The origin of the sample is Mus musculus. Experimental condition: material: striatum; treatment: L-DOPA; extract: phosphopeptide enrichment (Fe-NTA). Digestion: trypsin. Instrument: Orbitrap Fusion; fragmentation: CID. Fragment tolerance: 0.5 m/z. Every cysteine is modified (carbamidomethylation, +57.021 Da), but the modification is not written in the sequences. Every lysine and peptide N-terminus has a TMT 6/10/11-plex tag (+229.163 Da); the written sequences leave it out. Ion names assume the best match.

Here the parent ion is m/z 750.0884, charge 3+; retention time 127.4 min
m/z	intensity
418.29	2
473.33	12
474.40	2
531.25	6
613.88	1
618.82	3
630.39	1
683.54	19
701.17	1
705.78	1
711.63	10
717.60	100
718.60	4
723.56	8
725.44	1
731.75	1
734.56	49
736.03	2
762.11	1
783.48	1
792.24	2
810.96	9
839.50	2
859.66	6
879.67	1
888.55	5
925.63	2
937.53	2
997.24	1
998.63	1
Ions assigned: 473.33 y2, 683.54 y4, 810.96 y12^2+, 859.66 y13^2+, 418.29 b2, 618.82 b10^2+, 734.56 b12-H3PO4^2+, 717.60 prec-H3PO4^3+, 474.40 y2 iso1
Plausible peptides:
1) TSLPPISPGRYS[+79.9663]PIPK [95%]
Modified residues: phosphorylation on S12
Explained intensity: 78%
Bonds covered: 6 of 15
Source protein: Disks large homolog 2 (Dlg2, Q91XM9)
Stretches of unproven order: T1-S2, P5-R10, Y11-S12, P13-I14, P15-K16